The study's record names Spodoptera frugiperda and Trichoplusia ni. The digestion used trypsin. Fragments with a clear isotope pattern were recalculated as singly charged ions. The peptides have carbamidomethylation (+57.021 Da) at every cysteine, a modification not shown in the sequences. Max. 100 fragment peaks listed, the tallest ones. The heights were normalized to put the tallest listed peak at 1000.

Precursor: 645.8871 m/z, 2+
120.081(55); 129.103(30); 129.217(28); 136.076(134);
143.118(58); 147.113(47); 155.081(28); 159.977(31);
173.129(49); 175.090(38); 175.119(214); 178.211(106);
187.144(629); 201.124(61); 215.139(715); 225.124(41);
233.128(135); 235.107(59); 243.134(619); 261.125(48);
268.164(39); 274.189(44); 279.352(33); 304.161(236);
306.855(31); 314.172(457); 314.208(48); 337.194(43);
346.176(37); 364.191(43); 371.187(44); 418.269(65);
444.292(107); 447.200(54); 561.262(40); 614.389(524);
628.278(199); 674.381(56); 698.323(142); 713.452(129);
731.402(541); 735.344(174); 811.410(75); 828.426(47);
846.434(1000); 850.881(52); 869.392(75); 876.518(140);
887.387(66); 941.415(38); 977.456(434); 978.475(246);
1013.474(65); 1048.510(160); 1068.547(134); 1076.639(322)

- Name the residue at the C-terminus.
  Lysine, written K.

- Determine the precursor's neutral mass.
  A neutral mass of 1289.760 Da follows from (m/z − 1.00728) × 2.

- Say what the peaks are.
  147.11 y1, 418.27 y4, 614.39 y6, 713.45 y7, 876.52 y8, 1076.64 y10, 215.14 b2, 314.21 b3, 129.10 y1-H2O, 187.14 a2, 268.16 PVA internal, 136.08 immonium Y

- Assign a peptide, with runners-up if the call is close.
  TLVTYVPVASIK, probability 0.99

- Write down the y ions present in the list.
  y1, y4, y6, y7, y8 and y10.